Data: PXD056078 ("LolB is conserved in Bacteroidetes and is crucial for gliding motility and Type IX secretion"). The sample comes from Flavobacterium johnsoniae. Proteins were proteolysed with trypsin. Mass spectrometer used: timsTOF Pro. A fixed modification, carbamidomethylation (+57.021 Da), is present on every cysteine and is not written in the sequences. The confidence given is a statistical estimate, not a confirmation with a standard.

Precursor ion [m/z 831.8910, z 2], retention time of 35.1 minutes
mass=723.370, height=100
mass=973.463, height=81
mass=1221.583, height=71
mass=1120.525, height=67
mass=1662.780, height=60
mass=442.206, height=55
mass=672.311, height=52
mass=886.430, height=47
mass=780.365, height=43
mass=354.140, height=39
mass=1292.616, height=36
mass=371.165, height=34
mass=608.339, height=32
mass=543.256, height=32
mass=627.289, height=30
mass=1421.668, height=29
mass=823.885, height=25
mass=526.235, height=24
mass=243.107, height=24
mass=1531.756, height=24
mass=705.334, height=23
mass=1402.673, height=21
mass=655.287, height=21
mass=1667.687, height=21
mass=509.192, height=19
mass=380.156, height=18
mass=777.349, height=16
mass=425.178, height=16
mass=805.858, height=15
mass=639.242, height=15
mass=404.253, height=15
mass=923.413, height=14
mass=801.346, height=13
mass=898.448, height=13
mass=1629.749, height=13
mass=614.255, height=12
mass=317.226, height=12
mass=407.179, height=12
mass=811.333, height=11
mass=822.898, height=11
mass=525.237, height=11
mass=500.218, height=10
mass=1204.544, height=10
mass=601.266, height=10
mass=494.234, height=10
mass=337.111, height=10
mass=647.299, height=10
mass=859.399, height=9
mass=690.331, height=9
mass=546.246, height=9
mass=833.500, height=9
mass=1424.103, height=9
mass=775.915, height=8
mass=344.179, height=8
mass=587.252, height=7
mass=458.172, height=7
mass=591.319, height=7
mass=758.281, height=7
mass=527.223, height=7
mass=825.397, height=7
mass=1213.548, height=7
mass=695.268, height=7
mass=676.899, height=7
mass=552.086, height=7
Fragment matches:
243.107  b2
354.140  b3-NH3
371.165  b3
404.253  y4
425.178  b4-NH3
442.206  b4
525.237  b5-H2O
526.235  b5-NH3
543.256  b5
591.319  y6-NH3
608.339  y6
672.311  b6-H2O
690.331  b6
723.370  y7
777.349  b7
822.898  precursor-H2O^2+
886.430  y8
973.463  y9
1120.525  y10
1204.544  y11-NH3
1221.583  y11
1292.616  y12
1402.673  y13-H2O
1662.780  precursor
Proposed sequence: NQQATFSYN(deam)GFSGIK
Est. probability: 99%
Mods: deamidation on N9 | Precursor mass error: -0.7 ppm | Backbone bonds with an ion: 9 of 14 | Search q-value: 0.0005 | Protein: TonB-linked outer membrane protein, SusC/RagA family (SAMN05444388_11739, A0A1M5VFT2) | Location: 240-254 | Protein's organism: Flavobacterium johnsoniae | Precursor neutral mass: 1661.767 Da